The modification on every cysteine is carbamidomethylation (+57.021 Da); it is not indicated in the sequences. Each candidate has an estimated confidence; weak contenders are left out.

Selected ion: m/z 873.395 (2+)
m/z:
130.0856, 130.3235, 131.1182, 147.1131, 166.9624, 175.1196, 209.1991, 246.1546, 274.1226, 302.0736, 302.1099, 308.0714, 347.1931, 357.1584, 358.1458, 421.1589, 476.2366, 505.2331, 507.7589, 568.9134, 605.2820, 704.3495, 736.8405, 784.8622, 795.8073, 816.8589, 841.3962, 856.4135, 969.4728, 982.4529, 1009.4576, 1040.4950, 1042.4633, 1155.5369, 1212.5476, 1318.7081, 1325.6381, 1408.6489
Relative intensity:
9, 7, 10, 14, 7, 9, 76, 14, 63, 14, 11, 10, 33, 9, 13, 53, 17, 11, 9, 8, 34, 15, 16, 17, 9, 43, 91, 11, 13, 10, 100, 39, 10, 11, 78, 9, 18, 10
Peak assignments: 147.11 y1 +K; 347.19 y3 +AE; 476.24 y4 +E; 605.28 y5 +E; 704.35 y6 +V; 841.40 y7 +H; 969.47 y8 +Q; 1040.50 y9 +A; 1155.54 y10 +D; 1212.55 y11 +G; 1325.64 y12 +L; 736.84 y13^2 +M(ox); 816.86 y14^2 +C; 274.12 b2 +IC; 421.16 b3 +M(ox); 1042.46 b9; 130.09 y1-NH3; 784.86 y14-CH4SO^2; 357.16 b3-CH4SO
Best match: ICM(ox)LGDAQHVEEAEK
Chance of being right: 99%
Elemental formula: C71H116N20O27S2
Monoisotopic mass: 1744.7760 Da
Explained intensity: 63%
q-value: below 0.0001
Residues whose order the peaks leave open: A13-E14

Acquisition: Source organism: Arabidopsis thaliana. Sample details: strain: Columbia-0; genotype: wild type. The digesting enzyme was trypsin. Setup: Q Exactive HF, HCD.